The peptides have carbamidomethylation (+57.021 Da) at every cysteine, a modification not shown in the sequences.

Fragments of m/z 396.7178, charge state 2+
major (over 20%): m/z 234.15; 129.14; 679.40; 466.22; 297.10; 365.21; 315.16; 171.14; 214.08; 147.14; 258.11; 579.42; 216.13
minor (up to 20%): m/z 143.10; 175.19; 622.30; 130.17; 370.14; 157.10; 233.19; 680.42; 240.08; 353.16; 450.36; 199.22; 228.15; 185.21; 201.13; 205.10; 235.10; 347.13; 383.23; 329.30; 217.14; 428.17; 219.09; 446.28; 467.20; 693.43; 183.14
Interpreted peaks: y1-H2O at 129.14 | a2 at 143.10 | y1 at 147.14 | b2 at 171.14 | y2-H2O at 216.13 | b3 at 228.15 | y2 at 234.15 | y3 at 365.21 | b5 at 428.17 | y4 at 466.22 | y4 isotope at 467.20 | y6 at 622.30 | y7 at 679.40 | y7 isotope at 680.42
Sequence: LGGVTMSK (confidence 99%)
Mods: none; Molecular formula: C33H61N9O11S; Calculated monoisotopic mass: 791.4211 Da; Protein's organism: Mycolicibacterium smegmatis; Order taken from the database: none

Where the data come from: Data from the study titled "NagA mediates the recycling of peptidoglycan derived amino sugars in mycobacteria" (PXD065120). Organism: Mycolicibacterium smegmatis. Whole-cell proteomics of Mycobacterium smegmatis wild type and a nagA deletion mutant grown in 7H9 medium to mid-exponential phase. The study asks how loss of the GlcNAc-6-P deacetylase NagA changes cell wall related protein abundance. Recorded for this sample: material: whole cells; medium: Middlebrook 7H9; time: mid-exponential phase (OD600 0.8); genotype: wild type. Proteolysis: trypsin. The mass spectrometer was Orbitrap Fusion. Fragment tolerance: 0.5 m/z.